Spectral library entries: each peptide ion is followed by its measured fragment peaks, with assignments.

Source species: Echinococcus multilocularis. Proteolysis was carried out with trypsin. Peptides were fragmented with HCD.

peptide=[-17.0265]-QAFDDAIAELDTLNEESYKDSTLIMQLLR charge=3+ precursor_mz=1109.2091
263.103: 9 <int(FD)> / 288.203: 6 <y(2)>
302.097: 10 <int(DDA)> / 302.148: 6 <a(3)>
330.141: 15 <b(3)> / 360.118: 17
378.129: 44 <int(FDD)> / 401.287: 5 <y(3)>
431.156: 11 / 445.171: 21 <b(4)>
449.166: 16 <int(AFDD)> / 514.194: 7
529.345: 8 <y(4)> / 542.189: 18 <b(5)-H2O>
560.198: 100 <b(5)> / 613.224: 10 <b(6)-H2O>
631.235: 76 <b(6)> / 660.385: 22 <y(5)>
698.313: 7 / 744.318: 17 <b(7)>
773.469: 15 <y(6)> / 815.356: 8 <b(8)>
886.559: 9 <y(7)> / 970.492: 9 <y(16)++>
987.601: 7 <y(8)> / 1027.037: 6 <y(17)++>
1074.634: 19 <y(9)> / 1077.562: 13 <y(18)++>
1135.076: 14 <y(19)++> / 1189.659: 24 <y(10)>
1191.629: 18 / 1192.113: 15
1256.138: 10 <y(21)++> / 1291.647: 30 <y(22)++>
1317.753: 15 <y(11)> / 1348.189: 8 <y(23)++>
1480.820: 9 <y(12)> / 1567.853: 13 <y(13)>
1696.890: 9 <y(14)> / 1939.976: 6 <y(16)>
Match probability: 0.99

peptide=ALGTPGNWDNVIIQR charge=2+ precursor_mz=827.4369
116.071: 13 / 120.081: 46
129.102: 29 / 136.076: 26
147.113: 12 / 155.082: 18 <int(PG)>
157.134: 59 <a(2)> / 159.076: 21 <int(GT)>
171.113: 11 <int(LG)> / 173.128: 14
175.119: 50 <y(1)> / 185.129: 55 <b(2)>
187.144: 12 / 197.128: 25
212.103: 15 / 215.139: 16
216.508: 20 / 242.150: 29 <b(3)>
269.124: 28 <int(PGN)> / 298.176: 19
303.178: 24 <y(2)> / 325.189: 13 <b(4)-H2O>
377.196: 12 / 416.262: 39 <y(3)>
529.346: 32 <y(4)> / 570.229: 18 <int(PGNWD)>
647.831: 15 <y(11)-NH3++> / 656.345: 56 <y(11)++>
657.373: 12 / 742.458: 49 <y(6)>
783.347: 11 / 857.485: 42 <y(7)>
867.482: 14 / 982.505: 19
1043.563: 32 <y(8)> / 1157.609: 16 <y(9)>
1214.627: 31 <y(10)> / 1225.570: 11
1311.681: 100 <y(11)> / 1339.620: 11
Match probability: 0.99